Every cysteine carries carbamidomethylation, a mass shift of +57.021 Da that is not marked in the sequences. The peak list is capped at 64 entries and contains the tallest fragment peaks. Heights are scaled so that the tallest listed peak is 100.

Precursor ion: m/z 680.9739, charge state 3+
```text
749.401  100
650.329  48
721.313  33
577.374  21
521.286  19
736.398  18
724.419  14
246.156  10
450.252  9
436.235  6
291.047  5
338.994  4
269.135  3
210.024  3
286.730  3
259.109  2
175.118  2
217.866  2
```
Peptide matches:
* VGDASNACEGSMIVEAFAGR - 0.90
Modifications: only the fixed ones
Calculated mass: 2039.9041 Da
Mass error: -2.1 ppm
Cleavages seen: 5 of 19
Observed mass: 2039.900 Da
Fragment assignments: 749.401 is y7, 650.329 is y6, 521.286 is y5, 450.252 is y4, 175.118 is y1

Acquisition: Digestion protease: trypsin. Data acquired on Q Exactive.